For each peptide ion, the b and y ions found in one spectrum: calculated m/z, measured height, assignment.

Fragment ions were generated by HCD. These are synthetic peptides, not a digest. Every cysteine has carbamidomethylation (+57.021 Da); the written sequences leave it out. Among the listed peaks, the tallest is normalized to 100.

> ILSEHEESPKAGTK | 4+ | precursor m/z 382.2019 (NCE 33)
    147.113/26 y_1
    227.175/6 b_2
    248.160/11 y_2
    301.187/20 y_6^2
    305.182/22 y_3
    344.703/13 y_7^2
    361.852/33 y_10^3
    376.219/49 y_4
    404.867/3 y_11^3
    433.877/44 y_12^3
    471.572/22 y_13^3
    473.746/7 y_9^2
    504.314/17 y_5
    542.275/100 y_10^2
    601.367/32 y_6
    606.796/11 y_11^2
    650.312/62 y_12^2
    688.399/24 y_7
    817.441/19 y_8
    946.484/30 y_9
    1083.543/3 y_10

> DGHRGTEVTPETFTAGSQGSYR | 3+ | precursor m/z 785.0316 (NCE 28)
    175.119/21 y_1
    377.167/10 b_7^2
    377.678/5 y_7^2
    425.214/3 y_3
    426.702/15 b_8^2
    477.225/32 b_9^2
    482.236/13 y_4
    525.752/6 b_10^2
    590.273/21 b_11^2
    610.294/10 y_5
    640.797/21 b_12^2
    697.326/17 y_6
    700.826/36 y_13^2
    714.331/9 b_13^2
    754.348/100 y_7
    764.855/16 b_14^2
    825.385/61 y_8
    852.396/32 b_8
    926.433/61 y_9
    936.430/11 b_18^2
    953.444/64 b_9
    1073.501/22 y_10
    1174.549/17 y_11
    1179.539/13 b_11
    1400.644/7 y_13

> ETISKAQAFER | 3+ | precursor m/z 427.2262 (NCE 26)
    175.119/8 y_1
    226.119/4 y_3^2
    231.098/2 b_2
    261.637/1 y_4^2
    304.162/5 y_2
    415.224/5 b_8^2
    425.233/19 y_7^2
    451.230/16 y_3
    468.749/100 y_8^2
    522.267/27 y_4
    525.291/39 y_9^2
    575.814/5 y_10^2
    650.326/9 y_5
    721.363/28 y_6
    849.458/2 y_7
    936.490/2 y_8

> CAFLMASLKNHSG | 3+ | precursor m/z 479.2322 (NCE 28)
    163.071/32 y_2
    232.075/88 b_2
    300.130/17 y_3
    371.696/26 y_7^2
    379.143/59 b_3
    407.214/31 y_8^2
    414.173/25 y_4
    472.735/83 y_9^2
    492.228/24 b_4
    511.762/5 b_9^2
    529.277/80 y_10^2
    542.268/38 y_5
    602.811/100 y_11^2
    623.268/8 b_5
    638.329/35 y_12^2
    655.352/21 y_6
    742.384/57 y_7
    813.421/73 y_8
    944.462/60 y_9

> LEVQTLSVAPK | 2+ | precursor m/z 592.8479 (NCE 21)
    147.113/11 y_1
    243.134/100 b_2
    244.166/32 y_2
    315.203/22 y_3
    342.202/27 b_3
    470.261/17 b_4
    471.785/53 y_9^2
    501.303/31 y_5
    571.309/16 b_5
    614.387/13 y_6
    684.393/10 b_6
    715.435/40 y_7
    843.493/46 y_8
    941.530/7 b_9
    942.562/67 y_9
    1071.604/7 y_10

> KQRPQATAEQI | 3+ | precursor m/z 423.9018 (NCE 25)
    132.102/29 y_1
    260.160/2 y_2
    355.209/2 b_6^2
    405.733/14 b_7^2
    413.262/3 b_3
    441.251/72 b_8^2
    505.773/100 b_9^2
    561.288/23 y_5
    569.802/51 b_10^2
    638.373/1 b_5
    709.410/4 b_6
    810.458/2 b_7
    881.495/4 b_8
    1010.538/8 b_9

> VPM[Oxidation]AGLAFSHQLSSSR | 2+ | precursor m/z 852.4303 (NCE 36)
    175.119/53 y_1
    197.128/10 b_2
    262.151/53 y_2
    349.183/7 y_3
    436.215/30 y_4
    451.228/6 y_8^2
    549.299/23 y_5
    645.333/5 y_12^2
    677.358/27 y_6
    680.852/24 y_13^2
    802.896/26 y_15^2
    803.412/21 b_8
    814.417/39 y_7
    901.449/66 y_8
    1048.517/89 y_9
    1119.554/100 y_10
    1232.638/20 y_11
    1289.660/48 y_12
    1360.697/49 y_13